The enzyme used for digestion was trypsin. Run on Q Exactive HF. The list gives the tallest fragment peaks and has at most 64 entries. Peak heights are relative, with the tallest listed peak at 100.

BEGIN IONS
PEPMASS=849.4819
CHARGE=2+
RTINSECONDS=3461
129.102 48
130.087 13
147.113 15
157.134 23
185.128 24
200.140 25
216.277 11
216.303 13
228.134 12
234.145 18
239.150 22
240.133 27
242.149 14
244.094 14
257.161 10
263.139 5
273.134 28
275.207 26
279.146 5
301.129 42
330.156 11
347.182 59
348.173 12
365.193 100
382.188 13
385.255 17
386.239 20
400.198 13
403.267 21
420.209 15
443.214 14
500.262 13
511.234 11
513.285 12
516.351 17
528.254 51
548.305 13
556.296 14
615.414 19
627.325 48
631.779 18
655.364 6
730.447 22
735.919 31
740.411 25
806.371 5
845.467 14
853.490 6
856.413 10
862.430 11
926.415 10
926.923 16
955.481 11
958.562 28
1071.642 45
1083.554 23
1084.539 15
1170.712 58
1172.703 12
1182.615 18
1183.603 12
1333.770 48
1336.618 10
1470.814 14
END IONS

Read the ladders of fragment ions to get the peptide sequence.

Precursor record: m/z 849.4819 | charge 2+ | neutral mass 1696.949 Da.

Reading the y ions from the C-terminus, with water plus a proton (19.018) as the start:
y1 147.113: +128.095 = K
y2 275.207: +128.094 = K
y3 403.267: +128.060 = Q
y4 516.351: +113.084 = L/I
y5 615.414: +99.063 = V
y6 730.447: +115.033 = D
y7 845.467: +115.020 = D
y8 958.562: +113.095 = L/I
y9 1071.642: +113.080 = L/I
y10 1170.712: +99.070 = V
y11 1333.770: +163.058 = Y
y12 1470.814: +137.044 = H
MH+ exceeds the last y ion by 227.14, corresponding to maybe A + R, or L/I + N, or Q + V; order not shown

b-ion ladder, read starting at the N-terminus, from a single proton (1.007):
b2 228.134: +227.127 = maybe A + R, or L/I + N, or Q + V; order not shown
b3 365.193: +137.059 = H
b4 528.254: +163.061 = Y
b5 627.325: +99.071 = V
b6 740.411: +113.086 = L/I
b7 853.490: +113.079 = L/I
b9 1083.554: +230.064 = tentatively D + D
b10 1182.615: +99.061 = V

Reading, N- to C-terminus: {227.127}HYVLLDDVLQKK (unresolved stretches are given as masses). L is written for L/I.

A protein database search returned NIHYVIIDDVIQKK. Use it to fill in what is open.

227.127 Da is NI, whose residues add up to 227.127.
Calculated mass 1696.951 Da; observed 1696.949 Da.

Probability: 0.99
Fragment matches: y1-H2O (129.10); y1-NH3 (130.09); y1 (147.11); a2 (200.14); b2 (228.13); int IQ (242.15); int QK (257.16); int YV (263.14); int HY-CO (273.13); y2 (275.21); int HY (301.13); b3-H2O (347.18); b3-NH3 (348.17); b3 (365.19); y3-H2O (385.26); y3-NH3 (386.24); int HYV (400.20); y3 (403.27); int IDDV (443.21); a4 (500.26); b4-NH3 (511.23); int IHYV (513.29); y4 (516.35); b4 (528.25); y5 (615.41); b5 (627.33); y6 (730.45); y12 2+ (735.92); b6 (740.41); y7 (845.47); b7 (853.49); y8 (958.56); y9 (1071.64); b9 (1083.55); y10 (1170.71); b10 (1182.62); y11 (1333.77); y12 (1470.81)